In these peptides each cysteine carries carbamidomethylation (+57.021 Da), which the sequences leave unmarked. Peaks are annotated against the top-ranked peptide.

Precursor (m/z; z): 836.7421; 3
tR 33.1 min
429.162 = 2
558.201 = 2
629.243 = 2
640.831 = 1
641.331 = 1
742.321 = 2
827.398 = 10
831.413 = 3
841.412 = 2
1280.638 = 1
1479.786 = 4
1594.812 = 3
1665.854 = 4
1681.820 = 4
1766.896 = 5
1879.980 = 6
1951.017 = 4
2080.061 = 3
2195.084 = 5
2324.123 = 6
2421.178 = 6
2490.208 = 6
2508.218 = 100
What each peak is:
827.40 y7
640.83 y11++
1479.79 y13
1594.81 y14
1665.85 y15
1766.90 y16
1879.98 y17
1951.02 y18
2080.06 y19
2195.08 y20
2324.12 y21
2421.18 y22
429.16 b4
558.20 b5
629.24 b6
742.32 b7
1681.82 b16
841.41 b16++
2508.22 parent
641.33 y11++ isotope
Top candidate: SPEDEALTADAKPEKVPENTNPR (0.99)
Modified residues: none; Molecular formula: C105H170N30O41; Calculated monoisotopic mass: 2507.2140 Da; Bond coverage: 12 of 22; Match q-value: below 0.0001

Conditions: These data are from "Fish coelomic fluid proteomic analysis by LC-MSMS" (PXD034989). The protein sample was treated with trypsin for digestion. The data come from timsTOF Pro.